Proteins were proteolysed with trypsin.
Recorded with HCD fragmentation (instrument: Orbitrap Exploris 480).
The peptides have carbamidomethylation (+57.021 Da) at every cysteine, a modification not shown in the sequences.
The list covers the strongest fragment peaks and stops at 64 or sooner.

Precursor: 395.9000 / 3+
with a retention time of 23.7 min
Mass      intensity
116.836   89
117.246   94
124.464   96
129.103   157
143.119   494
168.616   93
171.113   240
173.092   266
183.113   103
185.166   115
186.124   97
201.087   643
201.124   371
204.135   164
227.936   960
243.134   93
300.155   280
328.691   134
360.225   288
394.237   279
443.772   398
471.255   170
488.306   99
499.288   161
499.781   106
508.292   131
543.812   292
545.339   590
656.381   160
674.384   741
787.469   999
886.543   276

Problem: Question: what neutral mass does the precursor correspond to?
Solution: First m/z − 1.00728, then × 3: 1184.678 Da.

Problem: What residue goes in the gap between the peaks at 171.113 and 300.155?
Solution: Peak-to-peak difference 129.042; matches glutamate (E), residue mass 129.043.

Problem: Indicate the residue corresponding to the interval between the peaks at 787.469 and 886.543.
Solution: The interval measures 99.074 and matches valine (V), residue mass 99.068.

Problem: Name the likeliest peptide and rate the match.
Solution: VAEVLEGKGVGK (99%)

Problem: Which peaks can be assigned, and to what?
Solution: 129.103 (y1-H2O) | 143.119 (a2) | 171.113 (b2) | 173.092 (int(AE-CO)) | 186.124 (y2-H2O) | 201.087 (int(AE)) | 204.135 (y2) | 243.134 (int(LE)) | 300.155 (b3) | 328.691 (y7-H2O²⁺) | 360.225 (y4) | 394.237 (y8²⁺) | 443.772 (y9²⁺) | 499.288 (y10-H2O²⁺) | 499.781 (y10-NH3²⁺) | 508.292 (y10²⁺) | 543.812 (y11²⁺) | 545.339 (y6) | 674.384 (y7) | 787.469 (y8) | 886.543 (y9)